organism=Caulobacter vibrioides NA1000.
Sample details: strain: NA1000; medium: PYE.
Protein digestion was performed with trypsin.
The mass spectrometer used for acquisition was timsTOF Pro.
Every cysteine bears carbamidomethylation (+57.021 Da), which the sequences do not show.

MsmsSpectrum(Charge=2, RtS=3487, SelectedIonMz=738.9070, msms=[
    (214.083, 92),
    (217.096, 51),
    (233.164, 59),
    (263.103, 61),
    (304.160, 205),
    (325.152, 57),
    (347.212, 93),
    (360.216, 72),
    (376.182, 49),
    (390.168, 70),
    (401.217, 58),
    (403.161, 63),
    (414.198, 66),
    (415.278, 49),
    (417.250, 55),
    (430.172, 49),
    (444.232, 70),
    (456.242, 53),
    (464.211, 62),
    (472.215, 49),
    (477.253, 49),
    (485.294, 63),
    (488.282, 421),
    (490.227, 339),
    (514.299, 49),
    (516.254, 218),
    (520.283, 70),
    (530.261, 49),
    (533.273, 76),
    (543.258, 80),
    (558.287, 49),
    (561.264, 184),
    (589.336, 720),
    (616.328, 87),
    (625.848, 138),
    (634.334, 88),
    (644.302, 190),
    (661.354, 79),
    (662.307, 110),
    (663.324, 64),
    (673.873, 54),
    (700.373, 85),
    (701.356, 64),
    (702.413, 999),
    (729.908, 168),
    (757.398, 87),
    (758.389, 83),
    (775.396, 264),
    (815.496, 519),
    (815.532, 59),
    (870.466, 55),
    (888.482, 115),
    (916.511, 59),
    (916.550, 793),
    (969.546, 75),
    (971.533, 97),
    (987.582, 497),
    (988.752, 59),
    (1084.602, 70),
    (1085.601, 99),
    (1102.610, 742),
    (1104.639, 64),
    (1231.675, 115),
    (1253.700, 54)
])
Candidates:
* GGLFDATLLTALER	confident
Modifications: none; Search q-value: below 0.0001
Interpreted peaks: 304.160 y2, 417.250 y3, 488.282 y4, 589.336 y5, 702.413 y6, 815.496 y7, 916.550 y8, 987.582 y9, 1102.610 y10, 490.227 b5, 561.264 b6, 662.307 b7, 775.396 b8, 888.482 b9, 485.294 y9-H2O 2+, 1084.602 y10-H2O, 1231.675 y11-H2O, 616.328 y11-H2O 2+, 472.215 b5-H2O, 543.258 b6-H2O, 644.302 b7-H2O, 757.398 b8-H2O, 870.466 b9-H2O, 971.533 b10-H2O, 533.273 a6, 729.908 prec-H2O 2+, 263.103 int. FD